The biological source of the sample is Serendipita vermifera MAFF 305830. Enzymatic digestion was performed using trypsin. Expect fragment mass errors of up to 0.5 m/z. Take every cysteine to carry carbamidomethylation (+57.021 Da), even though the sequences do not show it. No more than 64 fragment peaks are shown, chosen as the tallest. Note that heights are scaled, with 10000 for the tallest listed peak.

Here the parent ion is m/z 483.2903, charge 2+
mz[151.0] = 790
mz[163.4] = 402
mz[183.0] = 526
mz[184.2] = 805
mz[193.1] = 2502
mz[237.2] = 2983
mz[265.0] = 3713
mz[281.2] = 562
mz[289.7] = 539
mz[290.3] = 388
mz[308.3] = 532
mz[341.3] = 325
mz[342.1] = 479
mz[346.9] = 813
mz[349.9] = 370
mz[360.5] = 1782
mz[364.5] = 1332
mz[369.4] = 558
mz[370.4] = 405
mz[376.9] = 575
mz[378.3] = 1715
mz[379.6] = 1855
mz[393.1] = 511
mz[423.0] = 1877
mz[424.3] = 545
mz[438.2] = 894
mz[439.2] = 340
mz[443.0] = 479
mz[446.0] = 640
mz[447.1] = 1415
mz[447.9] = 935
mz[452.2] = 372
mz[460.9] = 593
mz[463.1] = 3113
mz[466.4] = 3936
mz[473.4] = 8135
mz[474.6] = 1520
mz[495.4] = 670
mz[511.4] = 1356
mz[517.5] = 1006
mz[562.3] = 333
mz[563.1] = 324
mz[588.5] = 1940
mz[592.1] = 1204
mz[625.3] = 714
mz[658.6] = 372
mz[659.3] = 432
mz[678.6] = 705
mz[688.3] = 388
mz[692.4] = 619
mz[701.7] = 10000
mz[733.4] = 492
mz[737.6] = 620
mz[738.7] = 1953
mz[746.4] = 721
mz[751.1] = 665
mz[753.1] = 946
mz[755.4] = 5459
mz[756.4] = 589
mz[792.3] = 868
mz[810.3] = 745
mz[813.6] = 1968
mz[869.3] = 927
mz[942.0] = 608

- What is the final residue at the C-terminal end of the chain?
  Lysine, i.e. K.

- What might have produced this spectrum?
    TYLAGLTVK (prob. 85%)

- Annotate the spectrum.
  [(517.5, "y5"), (588.5, "y6"), (701.7, "y7"), (265.0, "b2"), (378.3, "b3"), (360.5, "b3-18"), (237.2, "a2")]

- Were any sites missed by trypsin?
  None present.

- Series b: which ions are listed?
  b2 and b3.

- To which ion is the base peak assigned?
  For m/z 701.7, the assignment is y7: the last 7 residues (LAGLTVK), charge 1+.

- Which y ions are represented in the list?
  y5, y6 and y7.